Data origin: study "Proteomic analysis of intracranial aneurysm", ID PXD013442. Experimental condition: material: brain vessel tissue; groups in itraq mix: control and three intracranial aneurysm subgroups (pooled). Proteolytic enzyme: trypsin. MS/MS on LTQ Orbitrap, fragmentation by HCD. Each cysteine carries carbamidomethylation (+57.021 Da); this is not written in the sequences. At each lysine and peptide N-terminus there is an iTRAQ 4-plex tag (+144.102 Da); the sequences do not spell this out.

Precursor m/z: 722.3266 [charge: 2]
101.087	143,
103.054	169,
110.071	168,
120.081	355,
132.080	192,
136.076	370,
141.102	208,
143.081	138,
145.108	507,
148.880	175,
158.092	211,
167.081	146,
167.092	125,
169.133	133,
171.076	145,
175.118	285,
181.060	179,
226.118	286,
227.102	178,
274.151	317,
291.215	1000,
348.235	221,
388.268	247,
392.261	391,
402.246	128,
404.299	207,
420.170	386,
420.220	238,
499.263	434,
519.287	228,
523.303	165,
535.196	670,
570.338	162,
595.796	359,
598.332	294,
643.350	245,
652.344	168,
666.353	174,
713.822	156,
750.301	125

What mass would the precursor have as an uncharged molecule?
1442.639 Da, where the mass equals 2 times (m/z − 1.00728).

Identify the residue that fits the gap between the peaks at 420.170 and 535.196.
Peak-to-peak difference 115.026; matches aspartate (D), residue mass 115.027.

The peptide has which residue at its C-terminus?
R, arginine.

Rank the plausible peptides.
#1 CDDGWFVGTSR | almost certain

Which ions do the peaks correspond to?
535.196 b3 | 145.108 intact tag | 420.170 b2 | 120.081 imm. F | 175.118 y1 | 420.220 y4 | 519.287 y5 | 158.092 y1-17 | 666.353 y6 | 713.822 precursor-17^2

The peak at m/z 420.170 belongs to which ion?
At m/z 420.170: b2, corresponding to the first 2 residues (CD), charge 1+.

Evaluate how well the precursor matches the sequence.
Expected m/z 722.3258; deviation +1.1 ppm.

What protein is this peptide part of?
Sorbin and SH3 domain-containing protein 1 (SORBS1, Q9BX66), residues 1264 to 1274; the same sequence is also encoded elsewhere (other genes: 1).